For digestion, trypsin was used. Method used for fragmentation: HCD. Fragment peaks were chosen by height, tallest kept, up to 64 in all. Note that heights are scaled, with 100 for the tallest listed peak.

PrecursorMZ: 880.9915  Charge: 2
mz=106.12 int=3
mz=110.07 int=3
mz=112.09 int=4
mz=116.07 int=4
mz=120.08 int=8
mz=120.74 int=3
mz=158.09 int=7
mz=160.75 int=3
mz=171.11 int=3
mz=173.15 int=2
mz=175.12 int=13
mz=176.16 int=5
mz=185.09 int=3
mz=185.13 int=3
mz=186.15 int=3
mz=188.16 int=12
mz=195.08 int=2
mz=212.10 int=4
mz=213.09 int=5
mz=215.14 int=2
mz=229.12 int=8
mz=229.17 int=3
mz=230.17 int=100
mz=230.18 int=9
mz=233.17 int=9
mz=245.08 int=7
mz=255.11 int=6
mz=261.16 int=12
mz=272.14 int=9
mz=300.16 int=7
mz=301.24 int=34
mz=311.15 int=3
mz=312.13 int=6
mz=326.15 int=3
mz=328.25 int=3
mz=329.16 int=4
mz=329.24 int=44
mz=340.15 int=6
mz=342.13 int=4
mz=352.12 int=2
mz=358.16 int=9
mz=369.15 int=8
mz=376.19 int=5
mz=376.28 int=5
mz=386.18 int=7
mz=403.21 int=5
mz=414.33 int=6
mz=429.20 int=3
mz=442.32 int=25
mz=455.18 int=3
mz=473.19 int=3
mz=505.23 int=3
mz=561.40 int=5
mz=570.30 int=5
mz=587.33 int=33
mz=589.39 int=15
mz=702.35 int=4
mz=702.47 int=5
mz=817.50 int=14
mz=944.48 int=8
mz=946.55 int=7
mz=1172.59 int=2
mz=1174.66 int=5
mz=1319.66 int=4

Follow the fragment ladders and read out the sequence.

The neutral mass is 1759.968 Da for the 2+ precursor at m/z 880.9915.

y series, C-terminal end first, starting from the mass of water plus a proton (19.018):
y1 175.12: +156.10 = R
y 403.21: +228.09 = tentatively M + P, or N + N, order unknown
y 587.33: +184.12 = tentatively A + L/I, order unknown
y 702.35: +115.02 = D
y 944.48: +242.13 = tentatively E + L/I, order unknown
y 1172.59: +228.11 = tentatively D + L/I, or E + V, or M + P, order unknown
y 1319.66: +147.07 = F
Remainder from the last y ion to MH+: 441.32 = tentatively L/I + V, after taking off the terminal +229.16, order unknown

b series, N-terminal residue first, counted from a proton (1.007):
b1 329.24: +328.23 = V with the terminal +229.16
b2 442.32: +113.08 = L/I
b3 589.39: +147.07 = F
b4 702.47: +113.08 = L/I
b5 817.50: +115.03 = D
b6 946.55: +129.05 = E
b8 1174.66: +228.11 = tentatively D + L/I, or E + V, or M + P, order unknown

Given the precursor mass, the b ion at 946.55 and the y ion at 702.35 break bonds that are 113.08 apart: L/I

The steps fix (tmt)-VLFLDELD(184.12 Da)(228.09 Da)R, where a mass stands for residues that they leave open. Each L may be isoleucine.

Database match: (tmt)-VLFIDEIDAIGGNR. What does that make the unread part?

184.12: AI, 184.121 by calculation
228.09: GGN, 228.086 by calculation
The peptide's calculated mass is 1759.967 Da.

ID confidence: firm, 99%
Identified fragments: 175.12: y1, 403.21: y4, 587.33: y6, 702.35: y7, 944.48: y9, 1172.59: y11, 1319.66: y12, 329.24: b1, 442.32: b2, 589.39: b3, 702.47: b4, 817.50: b5, 946.55: b6, 1174.66: b8, 158.09: y1-NH3, 272.14: y2-NH3, 329.16: y3-NH3, 386.18: y4-NH3, 570.30: y6-NH3, 301.24: a1, 414.33: a2, 561.40: a3, 171.11: int(IG), 185.13: int(AI), 229.12: int(ID), 233.17: int(LF-CO), 245.08: int(DE), 261.16: int(LF), 300.16: int(IDA), 340.15: int(IDE-H2O), 358.16: int(IDE), 376.19: int(FID), 429.20: int(EIDA), 473.19: int(DEID), 505.23: int(FIDE), 112.09: immonium R-NH3, 120.08: immonium F, 230.17: tag ion